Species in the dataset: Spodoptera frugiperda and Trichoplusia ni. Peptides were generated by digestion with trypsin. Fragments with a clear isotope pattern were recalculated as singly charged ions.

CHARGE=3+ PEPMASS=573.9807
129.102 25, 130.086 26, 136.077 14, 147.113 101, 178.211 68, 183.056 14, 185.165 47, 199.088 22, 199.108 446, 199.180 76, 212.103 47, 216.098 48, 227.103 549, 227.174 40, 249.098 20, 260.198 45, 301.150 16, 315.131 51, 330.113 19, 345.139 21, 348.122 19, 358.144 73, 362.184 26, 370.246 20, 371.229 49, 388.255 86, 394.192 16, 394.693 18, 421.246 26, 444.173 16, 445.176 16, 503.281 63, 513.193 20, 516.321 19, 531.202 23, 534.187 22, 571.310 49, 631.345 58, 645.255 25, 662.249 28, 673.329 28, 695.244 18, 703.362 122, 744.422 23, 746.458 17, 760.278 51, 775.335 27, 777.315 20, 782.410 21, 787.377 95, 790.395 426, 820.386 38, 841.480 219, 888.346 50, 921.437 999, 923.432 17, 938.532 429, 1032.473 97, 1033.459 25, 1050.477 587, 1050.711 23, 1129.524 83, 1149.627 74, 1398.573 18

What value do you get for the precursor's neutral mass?
Neutral mass = 3 × (m/z − 1.00728) = 1718.920 Da.

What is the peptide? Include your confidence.
LLSQEPNPPIDEVIR, 99%

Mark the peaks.
516.321,y4
631.345,y5
744.422,y6
841.480,y7
421.246,y7(2+)
938.532,y8
1149.627,y10
227.174,b2
571.310,b5
782.410,b7
370.246,y3-NH3
199.180,a2